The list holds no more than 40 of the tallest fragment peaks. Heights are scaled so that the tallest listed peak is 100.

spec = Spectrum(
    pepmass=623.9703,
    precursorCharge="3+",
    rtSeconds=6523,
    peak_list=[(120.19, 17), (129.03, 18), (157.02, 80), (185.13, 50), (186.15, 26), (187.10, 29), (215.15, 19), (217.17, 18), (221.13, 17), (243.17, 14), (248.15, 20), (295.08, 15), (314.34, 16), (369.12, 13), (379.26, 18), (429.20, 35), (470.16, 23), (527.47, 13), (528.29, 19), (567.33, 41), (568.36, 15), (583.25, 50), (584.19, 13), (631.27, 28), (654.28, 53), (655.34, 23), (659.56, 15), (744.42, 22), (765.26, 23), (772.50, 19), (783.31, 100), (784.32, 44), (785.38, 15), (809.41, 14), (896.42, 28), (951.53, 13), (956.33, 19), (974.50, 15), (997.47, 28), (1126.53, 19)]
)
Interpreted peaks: 248.15 -> y2 +TK | 379.26 -> y3 +M | 583.25 -> y5 +GF | 654.28 -> y6 +A | 783.31 -> y7 +E | 896.42 -> y8 +I | 997.47 -> y9 +T | 1126.53 -> y10 +E | 185.13 -> b2 +AL | 429.20 -> b4 +ED | 215.15 -> b4++ | 528.29 -> b5 +V | 631.27 -> b6 +C | 744.42 -> b7 +I | 974.50 -> b9 +ET | 129.03 -> y1-H2O | 765.26 -> y7-H2O | 157.02 -> a2 | 120.19 -> Imm-F | 584.19 -> y5 M+1 | 655.34 -> y6 M+1 | 784.32 -> y7 M+1
Top candidate: ALEDVCIETIEAGFMTK (99%)
Mass error: -0.5 ppm; Share of listed intensity explained: 68%; Bond coverage: 12 of 16; Protein's organism: Mus musculus; Observed mass: 1868.889 Da; Order not shown by the fragments: A1-L2, E3-D4, G13-F14, T16-K17

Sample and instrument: The biological material was derived from Mus musculus. Sample details: strain: Swiss; material: brain synaptic membrane fraction; time: postnatal day 15. enzyme=trypsin. The instrument in this experiment was Orbitrap Fusion; ions were fragmented by HCD. The fragment scans are low resolution (about ±0.5 m/z).